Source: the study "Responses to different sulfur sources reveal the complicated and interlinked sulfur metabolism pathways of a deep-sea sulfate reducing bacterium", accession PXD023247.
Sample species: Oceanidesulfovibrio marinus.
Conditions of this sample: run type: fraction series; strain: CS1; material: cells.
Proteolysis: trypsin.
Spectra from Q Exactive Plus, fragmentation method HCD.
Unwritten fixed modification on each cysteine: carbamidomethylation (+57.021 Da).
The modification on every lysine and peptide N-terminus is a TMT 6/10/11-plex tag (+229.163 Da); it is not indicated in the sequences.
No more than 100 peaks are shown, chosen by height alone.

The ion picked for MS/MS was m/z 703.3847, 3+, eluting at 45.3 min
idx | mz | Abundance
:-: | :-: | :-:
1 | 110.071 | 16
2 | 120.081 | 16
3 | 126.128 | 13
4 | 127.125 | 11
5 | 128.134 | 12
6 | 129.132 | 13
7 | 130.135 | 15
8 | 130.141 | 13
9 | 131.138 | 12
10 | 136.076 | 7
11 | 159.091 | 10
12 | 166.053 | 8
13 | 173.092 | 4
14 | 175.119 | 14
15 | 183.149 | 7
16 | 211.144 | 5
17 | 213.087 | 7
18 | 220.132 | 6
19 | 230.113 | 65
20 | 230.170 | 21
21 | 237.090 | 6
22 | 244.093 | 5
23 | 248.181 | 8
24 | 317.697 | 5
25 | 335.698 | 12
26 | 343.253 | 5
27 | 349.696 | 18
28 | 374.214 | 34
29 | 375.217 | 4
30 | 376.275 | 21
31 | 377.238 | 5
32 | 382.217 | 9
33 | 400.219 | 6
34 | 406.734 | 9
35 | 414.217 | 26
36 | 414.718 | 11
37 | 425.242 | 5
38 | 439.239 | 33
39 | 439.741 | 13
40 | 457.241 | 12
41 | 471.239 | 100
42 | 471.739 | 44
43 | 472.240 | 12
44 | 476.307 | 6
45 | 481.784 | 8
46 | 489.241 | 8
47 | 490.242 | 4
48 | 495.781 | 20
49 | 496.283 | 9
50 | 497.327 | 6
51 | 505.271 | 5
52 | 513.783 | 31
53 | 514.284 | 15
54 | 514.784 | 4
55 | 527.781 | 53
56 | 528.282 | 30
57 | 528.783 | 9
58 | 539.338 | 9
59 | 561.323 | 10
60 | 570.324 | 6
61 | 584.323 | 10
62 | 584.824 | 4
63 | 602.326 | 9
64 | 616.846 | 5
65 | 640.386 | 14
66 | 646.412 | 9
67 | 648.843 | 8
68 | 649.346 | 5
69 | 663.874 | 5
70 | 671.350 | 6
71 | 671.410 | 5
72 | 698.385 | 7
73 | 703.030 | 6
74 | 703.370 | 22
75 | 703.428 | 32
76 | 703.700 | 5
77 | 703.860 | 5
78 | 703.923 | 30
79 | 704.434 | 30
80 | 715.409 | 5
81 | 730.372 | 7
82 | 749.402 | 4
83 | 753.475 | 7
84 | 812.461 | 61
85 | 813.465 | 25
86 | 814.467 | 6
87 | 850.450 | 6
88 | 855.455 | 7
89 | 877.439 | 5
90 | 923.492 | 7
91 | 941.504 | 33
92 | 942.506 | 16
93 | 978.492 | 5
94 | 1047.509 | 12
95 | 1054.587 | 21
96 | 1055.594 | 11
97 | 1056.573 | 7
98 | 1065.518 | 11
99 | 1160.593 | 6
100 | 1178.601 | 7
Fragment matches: y(1) 175.119, y(4) 374.214, y(5) 489.241, y(6) 602.326, y(7) 715.409, y(8) 812.461, y(8) 2+ 406.734, y(9) 941.504, y(10) 1054.587, b(3) 561.323, b(4) 698.385, b(4) 2+ 349.696, b(5) 2+ 414.217, b(6) 2+ 471.239, b(7) 2+ 527.781, b(8) 2+ 584.323, b(9) 2+ 648.843, y(9)-H2O 923.492, b(3)-CH4SO 497.327, int. PL-CO 183.149, int. PL 211.144, int. EN 244.093, Imm-H 110.071, cleaved tag 230.170, reporter 126.128, reporter 127.125, reporter 128.134, reporter 129.132, reporter 130.135, reporter 130.141, reporter 131.138, y(4) iso1 375.217, b(5) 2+ iso1 414.718, b(6) 2+ iso1 471.739, b(6) 2+ iso2 472.240, y(5) iso1 490.242, b(7) 2+ iso1 528.282, b(7) 2+ iso2 528.783, b(8) 2+ iso1 584.824, b(9) 2+ iso1 649.346, y(8) iso1 813.465, y(8) iso2 814.467, y(9) iso1 942.506, y(10) iso1 1055.594
Potential peptides: {"M[+15.9949]LAHENLIEPLLDAGAR": 0.99}
Modified residues: oxidation on M1
Calculated mass: 2107.1299 Da
Precursor error: +1.1 ppm
Intensity explained: 55%
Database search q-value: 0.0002
Precursor neutral mass: 2107.132 Da
Order not fixed by the main ion series: M1-A3, A14-A16